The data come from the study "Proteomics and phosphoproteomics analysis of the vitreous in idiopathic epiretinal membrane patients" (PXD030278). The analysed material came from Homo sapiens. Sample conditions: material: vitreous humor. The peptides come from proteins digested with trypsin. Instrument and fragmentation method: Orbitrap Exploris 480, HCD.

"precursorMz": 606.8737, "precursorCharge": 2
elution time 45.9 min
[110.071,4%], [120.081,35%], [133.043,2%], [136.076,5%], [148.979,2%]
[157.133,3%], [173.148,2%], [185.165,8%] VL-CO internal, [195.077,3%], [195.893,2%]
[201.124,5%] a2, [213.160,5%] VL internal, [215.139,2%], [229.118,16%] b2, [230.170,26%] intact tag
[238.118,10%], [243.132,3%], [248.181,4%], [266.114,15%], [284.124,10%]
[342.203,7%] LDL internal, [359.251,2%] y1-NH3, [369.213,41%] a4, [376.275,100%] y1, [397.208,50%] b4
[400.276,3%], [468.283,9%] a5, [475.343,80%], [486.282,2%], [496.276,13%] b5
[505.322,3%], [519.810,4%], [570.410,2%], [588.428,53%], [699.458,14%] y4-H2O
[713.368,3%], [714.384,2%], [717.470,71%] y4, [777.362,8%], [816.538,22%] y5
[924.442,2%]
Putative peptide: DIAPVLDLK(tmt) [90%]
Molecular formula: C53[13C]4H98N11[15N]O16; Mass error: +0.0 ppm; Explained intensity: 60%; Cleavages seen: 4 of 8; Species: Homo sapiens; Order not shown by the fragments: D1-I2, A3-P4, L6-L8